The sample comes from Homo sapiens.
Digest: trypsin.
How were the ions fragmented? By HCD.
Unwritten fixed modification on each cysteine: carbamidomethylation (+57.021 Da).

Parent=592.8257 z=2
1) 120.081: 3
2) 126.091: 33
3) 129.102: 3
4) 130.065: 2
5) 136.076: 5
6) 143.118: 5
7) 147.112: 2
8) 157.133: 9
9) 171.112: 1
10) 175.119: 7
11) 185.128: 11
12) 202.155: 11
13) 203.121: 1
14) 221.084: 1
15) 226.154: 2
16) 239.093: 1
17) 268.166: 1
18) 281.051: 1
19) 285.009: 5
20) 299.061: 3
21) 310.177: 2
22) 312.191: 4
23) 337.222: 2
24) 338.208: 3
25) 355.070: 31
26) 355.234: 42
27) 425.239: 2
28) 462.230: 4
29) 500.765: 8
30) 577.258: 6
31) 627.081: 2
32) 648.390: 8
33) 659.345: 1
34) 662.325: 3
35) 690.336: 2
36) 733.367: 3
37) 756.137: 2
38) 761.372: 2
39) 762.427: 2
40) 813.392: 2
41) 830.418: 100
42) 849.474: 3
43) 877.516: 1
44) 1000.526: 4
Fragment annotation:
- 830.42: y7
- 355.23: b3
- 126.09: Imm-K(ac)-NH3
- 185.13: b2
- 157.13: a2
- 500.77: y8++
- 175.12: y1
- 143.12: Imm-K(ac)
- 1000.53: y8
- 733.37: y6
- 662.33: y5
- 338.21: b3-NH3
- 337.22: b3-H2O
- 813.39: y7-NH3
- 268.17: internal-K[Acetyl]P
Call: ALK[Acetyl]PANMLER [high, 95%]
Modifications: acetylation on K3
Formula: C51H89N15O15S
Error: -1.2 ppm
From protein: N-alpha-acetyltransferase 15, NatA auxiliary subunit (NAA15, Q9BXJ9)
Protein positions: 267-276
Protein's organism: Homo sapiens
Measured neutral mass: 1183.637 Da